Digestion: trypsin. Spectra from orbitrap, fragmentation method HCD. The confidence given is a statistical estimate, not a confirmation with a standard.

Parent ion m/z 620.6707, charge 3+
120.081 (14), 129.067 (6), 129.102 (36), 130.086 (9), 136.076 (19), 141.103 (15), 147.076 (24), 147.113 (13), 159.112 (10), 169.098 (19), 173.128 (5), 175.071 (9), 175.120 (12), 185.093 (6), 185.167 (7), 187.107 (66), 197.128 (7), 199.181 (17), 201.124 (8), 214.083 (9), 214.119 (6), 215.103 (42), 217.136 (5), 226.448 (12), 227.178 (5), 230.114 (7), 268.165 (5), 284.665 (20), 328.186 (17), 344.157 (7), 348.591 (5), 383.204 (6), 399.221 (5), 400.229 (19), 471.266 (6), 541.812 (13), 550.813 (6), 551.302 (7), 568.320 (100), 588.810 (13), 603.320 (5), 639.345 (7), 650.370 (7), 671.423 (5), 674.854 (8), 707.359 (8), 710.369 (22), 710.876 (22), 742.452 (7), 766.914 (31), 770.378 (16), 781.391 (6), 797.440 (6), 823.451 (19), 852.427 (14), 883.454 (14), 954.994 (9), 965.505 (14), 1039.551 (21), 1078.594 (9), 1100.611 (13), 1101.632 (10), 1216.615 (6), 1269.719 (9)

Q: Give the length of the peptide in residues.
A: It contains 18 residues.

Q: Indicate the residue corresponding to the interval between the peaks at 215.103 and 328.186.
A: Spacing 113.083 -> leucine or isoleucine (L/I), residue mass 113.084.

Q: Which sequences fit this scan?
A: DVIIAATHGVLSDPAPQR
Certainty: firm, 99%

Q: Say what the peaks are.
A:
141.103: int. PA-CO
169.098: int. PA
173.128: int. LS-CO
175.120: y1
187.107: a2
199.181: int. II-CO
201.124: int. LS
215.103: b2
227.178: int. II
284.665: y5²⁺
328.186: b3
383.204: y3-NH3
400.229: y3
471.266: y4
568.320: y5
588.810: y11²⁺
674.854: y13²⁺
710.369: y14²⁺
710.876: y14²⁺ 13C
766.914: y15²⁺
770.378: y7
823.451: y16²⁺
883.454: y8
965.505: y9-NH3
1039.551: y10